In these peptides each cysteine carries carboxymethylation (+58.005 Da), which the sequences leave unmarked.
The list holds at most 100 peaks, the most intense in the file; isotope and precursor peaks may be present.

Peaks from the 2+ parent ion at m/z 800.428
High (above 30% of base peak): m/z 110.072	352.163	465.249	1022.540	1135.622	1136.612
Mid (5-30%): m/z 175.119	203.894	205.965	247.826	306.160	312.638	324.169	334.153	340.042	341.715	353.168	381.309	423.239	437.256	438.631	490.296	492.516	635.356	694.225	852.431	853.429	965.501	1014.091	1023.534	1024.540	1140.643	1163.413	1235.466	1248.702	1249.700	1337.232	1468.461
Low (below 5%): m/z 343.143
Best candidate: [Formyl]-VSHLLGINVTDFTR [likely] or VS[Formyl]HLLGINVTDFTR [long shot]
Localization is not certain.
From protein: Myosin-9 (MYH9, P35579)
Taxon: Homo sapiens
Peak assignments (first sequence):
- 110.07: imm. H
- 175.12: y1
- 324.17: a3
- 334.15: b3-H2O
- 352.16: b3
- 353.17: b3 isotope
- 423.24: y3
- 437.26: a4
- 465.25: b4
- 635.36: b6
- 852.43: y7
- 853.43: y7 isotope
- 965.50: y8
- 1022.54: y9
- 1135.62: y10
- 1248.70: y11
- 1249.70: y11 isotope

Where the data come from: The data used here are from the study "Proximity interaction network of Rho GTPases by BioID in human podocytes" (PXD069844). Derived from Homo sapiens. Sample conditions: material: immortalized podocytes, streptavidin pulldown; treatment: BioID bait Cdc42; genotype: nucleotide-free mutant. The peptides result from digestion with trypsin. The instrument used was Orbitrap Fusion.